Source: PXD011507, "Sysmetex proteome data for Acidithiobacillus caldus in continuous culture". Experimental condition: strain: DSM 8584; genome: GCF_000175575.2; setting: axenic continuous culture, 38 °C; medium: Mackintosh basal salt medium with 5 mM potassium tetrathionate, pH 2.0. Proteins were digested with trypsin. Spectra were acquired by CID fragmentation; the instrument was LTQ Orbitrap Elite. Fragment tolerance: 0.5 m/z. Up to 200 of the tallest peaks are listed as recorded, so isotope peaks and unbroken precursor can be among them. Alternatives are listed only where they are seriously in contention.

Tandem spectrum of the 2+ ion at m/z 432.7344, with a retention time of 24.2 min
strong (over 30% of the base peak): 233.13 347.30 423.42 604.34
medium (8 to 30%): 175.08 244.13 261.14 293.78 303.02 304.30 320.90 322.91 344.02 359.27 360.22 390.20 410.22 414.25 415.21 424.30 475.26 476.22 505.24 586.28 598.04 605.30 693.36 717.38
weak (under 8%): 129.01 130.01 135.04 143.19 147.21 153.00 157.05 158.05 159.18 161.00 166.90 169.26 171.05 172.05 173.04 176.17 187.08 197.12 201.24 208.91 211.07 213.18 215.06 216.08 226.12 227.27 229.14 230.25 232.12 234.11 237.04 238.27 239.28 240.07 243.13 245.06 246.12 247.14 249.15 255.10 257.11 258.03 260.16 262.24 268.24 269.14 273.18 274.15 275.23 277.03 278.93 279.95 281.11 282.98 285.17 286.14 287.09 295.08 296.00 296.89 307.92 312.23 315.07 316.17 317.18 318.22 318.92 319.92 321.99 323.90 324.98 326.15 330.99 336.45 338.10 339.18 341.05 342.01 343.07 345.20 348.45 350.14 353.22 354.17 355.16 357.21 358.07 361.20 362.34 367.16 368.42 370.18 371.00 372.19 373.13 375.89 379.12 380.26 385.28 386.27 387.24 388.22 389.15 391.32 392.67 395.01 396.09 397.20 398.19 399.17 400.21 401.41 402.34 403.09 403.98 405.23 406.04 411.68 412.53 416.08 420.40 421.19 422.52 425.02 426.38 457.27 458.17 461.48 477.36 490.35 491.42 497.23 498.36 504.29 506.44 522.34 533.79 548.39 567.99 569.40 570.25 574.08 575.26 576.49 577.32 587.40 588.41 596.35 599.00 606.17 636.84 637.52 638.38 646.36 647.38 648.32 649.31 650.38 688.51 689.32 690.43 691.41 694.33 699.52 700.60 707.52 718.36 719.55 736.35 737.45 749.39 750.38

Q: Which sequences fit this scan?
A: {"FLEDGRK": 0.99}

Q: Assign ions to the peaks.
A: 233.13 (a2) | 261.14 (b2) | 286.14 (y2-NH3) | 293.78 (y5-H2O++) | 359.27 (y6++) | 360.22 (y3) | 361.20 (y3 13C) | 390.20 (b3) | 391.32 (b3 13C) | 423.42 (prec-H2O++) | 457.27 (y4-H2O) | 475.26 (y4) | 476.22 (y4 13C) | 505.24 (b4) | 586.28 (y5-H2O) | 587.40 (y5-H2O 13C) | 604.34 (y5) | 605.30 (y5 13C) | 717.38 (y6)